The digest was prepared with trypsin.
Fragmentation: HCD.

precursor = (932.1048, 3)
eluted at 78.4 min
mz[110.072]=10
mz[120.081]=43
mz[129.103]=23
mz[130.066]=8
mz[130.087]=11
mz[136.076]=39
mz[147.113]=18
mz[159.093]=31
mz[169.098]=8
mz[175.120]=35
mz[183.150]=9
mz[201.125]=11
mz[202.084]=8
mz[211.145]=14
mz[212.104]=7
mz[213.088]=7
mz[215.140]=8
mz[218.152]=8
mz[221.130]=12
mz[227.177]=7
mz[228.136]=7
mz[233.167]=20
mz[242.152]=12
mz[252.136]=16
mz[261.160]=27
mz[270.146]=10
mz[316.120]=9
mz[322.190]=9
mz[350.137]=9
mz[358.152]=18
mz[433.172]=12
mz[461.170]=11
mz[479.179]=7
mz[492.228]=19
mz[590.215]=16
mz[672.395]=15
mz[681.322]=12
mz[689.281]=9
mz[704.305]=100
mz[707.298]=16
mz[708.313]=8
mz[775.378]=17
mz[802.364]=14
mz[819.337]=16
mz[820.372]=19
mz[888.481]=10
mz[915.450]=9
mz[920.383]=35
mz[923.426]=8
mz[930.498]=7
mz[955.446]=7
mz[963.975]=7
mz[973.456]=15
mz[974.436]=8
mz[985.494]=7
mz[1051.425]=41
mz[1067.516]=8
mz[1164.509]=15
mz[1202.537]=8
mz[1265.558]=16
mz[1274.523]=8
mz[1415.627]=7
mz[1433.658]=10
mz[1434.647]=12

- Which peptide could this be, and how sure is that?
  EEGYEVILINSNPATIMTDPDMADR [very high, 99%]

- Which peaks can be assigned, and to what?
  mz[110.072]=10 unknown
mz[120.081]=43 unknown
mz[129.103]=23 unknown
mz[130.066]=8 unknown
mz[130.087]=11 unknown
mz[136.076]=39 imm Y
mz[147.113]=18 unknown
mz[159.093]=31 unknown
mz[169.098]=8 int(PA)
mz[175.120]=35 y1
mz[183.150]=9 unknown
mz[201.125]=11 unknown
mz[202.084]=8 int(NS)
mz[211.145]=14 unknown
mz[212.104]=7 int(NP)
mz[213.088]=7 int(DP)
mz[215.140]=8 int(TI)
mz[218.152]=8 unknown
mz[221.130]=12 unknown
mz[227.177]=7 int(IL)
mz[228.136]=7 int(IN)
mz[233.167]=20 unknown
mz[242.152]=12 unknown
mz[252.136]=16 int(PAT-H2O)
mz[261.160]=27 unknown
mz[270.146]=10 int(PAT)
mz[316.120]=9 b3
mz[322.190]=9 unknown
mz[350.137]=9 int(EGY)
mz[358.152]=18 unknown
mz[433.172]=12 unknown
mz[461.170]=11 b4-H2O
mz[479.179]=7 b4
mz[492.228]=19 y4
mz[590.215]=16 b5-H2O
mz[672.395]=15 unknown
mz[681.322]=12 unknown
mz[689.281]=9 b6-H2O
mz[704.305]=100 y6
mz[707.298]=16 b6
mz[708.313]=8 y13-H2O²⁺
mz[775.378]=17 unknown
mz[802.364]=14 b7-H2O
mz[819.337]=16 y7
mz[820.372]=19 b7
mz[888.481]=10 unknown
mz[915.450]=9 b8-H2O
mz[920.383]=35 y8
mz[923.426]=8 unknown
mz[930.498]=7 unknown
mz[955.446]=7 unknown
mz[963.975]=7 unknown
mz[973.456]=15 unknown
mz[974.436]=8 unknown
mz[985.494]=7 unknown
mz[1051.425]=41 y9
mz[1067.516]=8 unknown
mz[1164.509]=15 y10
mz[1202.537]=8 unknown
mz[1265.558]=16 y11
mz[1274.523]=8 unknown
mz[1415.627]=7 y13-H2O
mz[1433.658]=10 y13
mz[1434.647]=12 unknown

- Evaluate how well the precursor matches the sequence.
  The theoretical value, m/z 932.1018, yields a relative error of +3.2 ppm.

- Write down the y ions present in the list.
  y1, y4, y6, y7, y8, y9, y10, y11 and y13.